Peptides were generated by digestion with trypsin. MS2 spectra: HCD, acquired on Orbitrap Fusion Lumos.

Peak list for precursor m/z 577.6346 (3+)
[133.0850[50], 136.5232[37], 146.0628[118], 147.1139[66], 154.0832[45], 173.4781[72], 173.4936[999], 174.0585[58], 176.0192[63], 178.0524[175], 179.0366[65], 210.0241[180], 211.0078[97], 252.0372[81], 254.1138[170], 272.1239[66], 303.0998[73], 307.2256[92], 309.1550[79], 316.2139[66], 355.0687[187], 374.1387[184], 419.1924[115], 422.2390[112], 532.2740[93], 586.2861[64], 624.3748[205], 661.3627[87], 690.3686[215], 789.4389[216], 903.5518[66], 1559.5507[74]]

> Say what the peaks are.
y1 +K (147.1139); y6 (690.3686); y7 +V (789.4389); b1 +[+42.0106]-M (174.0585); b2 +E (303.0998); b3 +A (374.1387); b5 +VL (586.2861); a1 (146.0628)

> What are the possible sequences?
{"[+42.0106]-MEAVLNELVSVEDLK": "confident, 99%"}

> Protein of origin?
Mitochondrial fission 1 protein (Fis1, Q9CQ92), residues 1 to 15.